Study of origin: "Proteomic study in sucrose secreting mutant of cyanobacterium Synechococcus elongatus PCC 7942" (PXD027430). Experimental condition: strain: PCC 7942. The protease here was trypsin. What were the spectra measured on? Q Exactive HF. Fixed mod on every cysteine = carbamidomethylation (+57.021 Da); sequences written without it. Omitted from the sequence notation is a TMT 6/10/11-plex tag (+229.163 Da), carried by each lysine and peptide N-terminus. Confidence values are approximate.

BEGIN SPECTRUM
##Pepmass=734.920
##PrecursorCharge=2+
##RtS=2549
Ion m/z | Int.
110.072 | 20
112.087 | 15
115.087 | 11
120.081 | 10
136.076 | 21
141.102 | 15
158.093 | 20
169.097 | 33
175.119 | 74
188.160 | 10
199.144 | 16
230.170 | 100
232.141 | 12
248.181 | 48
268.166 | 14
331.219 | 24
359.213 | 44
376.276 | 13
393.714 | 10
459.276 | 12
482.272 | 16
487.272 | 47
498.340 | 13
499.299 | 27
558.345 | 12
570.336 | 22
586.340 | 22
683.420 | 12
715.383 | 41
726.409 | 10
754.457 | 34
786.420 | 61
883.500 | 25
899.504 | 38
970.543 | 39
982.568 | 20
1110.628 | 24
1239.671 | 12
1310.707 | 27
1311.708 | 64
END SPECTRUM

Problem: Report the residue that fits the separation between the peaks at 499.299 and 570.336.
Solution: The step is 71.037; alanine (A) has residue mass 71.037 and matches it.

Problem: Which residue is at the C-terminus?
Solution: Arginine, written R.

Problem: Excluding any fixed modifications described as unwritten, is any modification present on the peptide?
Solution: No, none.

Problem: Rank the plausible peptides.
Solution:
1. EQVEAIAPAVGR, 0.99

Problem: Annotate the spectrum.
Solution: 175.119: y1; 232.141: y2; 499.299: y5; 570.336: y6; 683.420: y7; 754.457: y8; 883.500: y9; 982.568: y10; 1110.628: y11; 359.213: b1; 487.272: b2; 586.340: b3; 715.383: b4; 786.420: b5; 899.504: b6; 970.543: b7; 158.093: y1-NH3; 482.272: y5-NH3; 331.219: a1; 459.276: a2; 558.345: a3; 726.409: parent-NH3++; 141.102: int(AP-CO); 169.097: int(AP); 268.166: int(PAV); 112.087: immonium R-NH3; 230.170: whole tag

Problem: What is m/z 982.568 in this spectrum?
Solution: It is y10 at m/z 982.568: the last 10 residues (VEAIAPAVGR), charge 1+.

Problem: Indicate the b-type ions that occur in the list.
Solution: b1, b2, b3, b4, b5, b6 and b7.

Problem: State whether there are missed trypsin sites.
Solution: Zero missed sites.

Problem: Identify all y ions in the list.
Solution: y1, y2, y5, y6, y7, y8, y9, y10 and y11.